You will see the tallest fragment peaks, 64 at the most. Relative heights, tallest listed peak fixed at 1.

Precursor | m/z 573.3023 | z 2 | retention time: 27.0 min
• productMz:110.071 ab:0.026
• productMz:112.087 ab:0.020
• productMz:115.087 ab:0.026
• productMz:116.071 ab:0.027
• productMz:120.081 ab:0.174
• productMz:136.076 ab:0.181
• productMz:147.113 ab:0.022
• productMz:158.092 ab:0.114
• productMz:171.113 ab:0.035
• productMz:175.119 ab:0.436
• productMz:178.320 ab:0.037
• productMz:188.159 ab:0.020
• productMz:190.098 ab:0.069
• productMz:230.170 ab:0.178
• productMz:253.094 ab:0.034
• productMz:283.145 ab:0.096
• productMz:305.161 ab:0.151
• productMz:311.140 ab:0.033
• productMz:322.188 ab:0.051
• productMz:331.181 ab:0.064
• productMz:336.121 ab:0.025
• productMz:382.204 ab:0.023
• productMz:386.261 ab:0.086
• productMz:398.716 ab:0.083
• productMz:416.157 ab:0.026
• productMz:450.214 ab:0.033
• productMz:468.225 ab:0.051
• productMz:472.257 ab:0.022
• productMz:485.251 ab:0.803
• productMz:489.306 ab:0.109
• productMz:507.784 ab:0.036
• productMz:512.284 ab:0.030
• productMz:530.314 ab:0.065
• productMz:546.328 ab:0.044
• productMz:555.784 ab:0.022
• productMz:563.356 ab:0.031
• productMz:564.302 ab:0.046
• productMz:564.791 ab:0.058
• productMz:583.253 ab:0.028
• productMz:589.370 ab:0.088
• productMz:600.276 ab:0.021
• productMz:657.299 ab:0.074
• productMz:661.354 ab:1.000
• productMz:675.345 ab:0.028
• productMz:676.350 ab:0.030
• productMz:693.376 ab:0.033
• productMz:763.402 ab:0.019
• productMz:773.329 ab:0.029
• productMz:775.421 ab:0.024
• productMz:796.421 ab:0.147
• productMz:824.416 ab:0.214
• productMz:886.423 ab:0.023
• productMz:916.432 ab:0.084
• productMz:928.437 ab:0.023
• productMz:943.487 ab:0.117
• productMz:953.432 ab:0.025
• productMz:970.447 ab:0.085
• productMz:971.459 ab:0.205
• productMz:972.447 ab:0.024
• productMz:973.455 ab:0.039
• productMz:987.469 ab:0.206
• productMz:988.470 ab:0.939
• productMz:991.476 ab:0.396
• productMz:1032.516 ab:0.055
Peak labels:
mz,ion
175.119,y1 +R
322.188,y2 +F
485.251,y3 +Y
600.276,y4 +D
657.299,y5 +G
507.784,y6^2 +K(tmt)
489.306,b2 +MK(tmt)
546.328,b3 +G
661.354,b4 +D
331.181,b4^2
824.416,b5 +Y
158.092,y1-17
305.161,y2-17
468.225,y3-17
583.253,y4-17
796.421,a5
564.302,p-18^2
564.791,p-17^2
283.145,YF-28 internal
311.140,YF internal
336.121,GDY internal
530.314,K(tmt)GD internal
693.376,K(tmt)GDY internal
112.087,imm(R-17)
120.081,imm(F)
136.076,imm(Y)
230.170,whole tag
What it could be:
- MK(tmt)GDYFR: confident, 99%
Modified residues: a TMT 6/10/11-plex tag on K2 | Chemical formula: C49[13C]4H81N12[15N]O13S | Share of listed intensity explained: 58% | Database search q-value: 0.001 | Measured neutral mass: 1144.590 Da | Order not shown by the fragments: none

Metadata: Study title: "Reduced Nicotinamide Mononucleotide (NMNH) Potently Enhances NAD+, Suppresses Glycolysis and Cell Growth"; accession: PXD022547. The biological source of the sample is Homo sapiens. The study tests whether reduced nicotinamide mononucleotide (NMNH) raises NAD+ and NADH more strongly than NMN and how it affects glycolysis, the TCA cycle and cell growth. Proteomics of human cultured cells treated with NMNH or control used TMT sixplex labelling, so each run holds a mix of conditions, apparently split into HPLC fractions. The sample: material: cultured cells. Digestion enzyme: trypsin. Instrument used: Orbitrap Fusion Lumos. Fragmentation used: HCD.